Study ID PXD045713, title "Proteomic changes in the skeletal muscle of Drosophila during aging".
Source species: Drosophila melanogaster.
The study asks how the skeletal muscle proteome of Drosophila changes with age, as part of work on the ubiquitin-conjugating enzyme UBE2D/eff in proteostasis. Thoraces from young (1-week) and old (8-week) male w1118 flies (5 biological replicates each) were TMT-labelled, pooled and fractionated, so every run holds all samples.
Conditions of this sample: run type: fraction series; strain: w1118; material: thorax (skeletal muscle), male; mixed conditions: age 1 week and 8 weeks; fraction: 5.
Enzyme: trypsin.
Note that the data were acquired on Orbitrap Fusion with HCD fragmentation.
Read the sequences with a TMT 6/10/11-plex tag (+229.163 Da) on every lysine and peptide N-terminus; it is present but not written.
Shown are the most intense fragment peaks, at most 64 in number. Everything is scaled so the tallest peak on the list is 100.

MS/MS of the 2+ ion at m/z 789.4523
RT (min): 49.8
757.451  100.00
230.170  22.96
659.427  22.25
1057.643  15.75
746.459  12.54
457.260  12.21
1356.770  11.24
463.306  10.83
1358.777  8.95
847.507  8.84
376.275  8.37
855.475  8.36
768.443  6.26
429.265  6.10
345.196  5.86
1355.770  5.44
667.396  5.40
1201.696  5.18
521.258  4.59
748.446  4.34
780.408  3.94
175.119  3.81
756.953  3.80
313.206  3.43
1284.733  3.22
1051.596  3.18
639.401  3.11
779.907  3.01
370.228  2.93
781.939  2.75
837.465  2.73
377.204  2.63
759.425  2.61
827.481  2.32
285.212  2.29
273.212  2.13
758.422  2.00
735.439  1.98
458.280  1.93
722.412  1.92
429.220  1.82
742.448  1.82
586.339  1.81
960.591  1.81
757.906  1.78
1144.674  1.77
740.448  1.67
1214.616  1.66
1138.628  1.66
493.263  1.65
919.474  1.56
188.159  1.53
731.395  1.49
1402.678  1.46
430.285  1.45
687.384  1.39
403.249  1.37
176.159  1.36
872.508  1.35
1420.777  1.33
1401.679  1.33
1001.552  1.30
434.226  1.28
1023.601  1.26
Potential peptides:
  M(ox)GSPLTSPVSK - confident
Formula: C63[13C]8H122N14[15N]2O21S
Calculated monoisotopic mass: 1576.8900 Da
Precursor mass error: +0.0 ppm
Backbone bonds with an ion: 9 of 10
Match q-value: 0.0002
Protein match: Jitterbug, isoform N (jbug, A0A0B4KFF9)
Protein positions: 901-911
Organism: Drosophila melanogaster
Order taken from the database: P8-V9
Peak labels: whole tag at 230.170 | b2-CH4SO at 370.228 | y1 at 376.275 | b1 at 377.204 | b2 at 434.226 | b3-CH4SO at 457.260 | y2 at 463.306 | a3 at 493.263 | b3 at 521.258 | y4 at 659.427 | b5-CH4SO at 667.396 | b5 at 731.395 | y5 at 746.459 | parent-CH4SO 2+ at 757.451 | b6-CH4SO at 768.443 | y6 at 847.507 | b7-CH4SO at 855.475 | b7 at 919.474 | y7 at 960.591 | b9-CH4SO at 1051.596 | y8 at 1057.643 | b10-CH4SO at 1138.628 | y9 at 1144.674 | y10 at 1201.696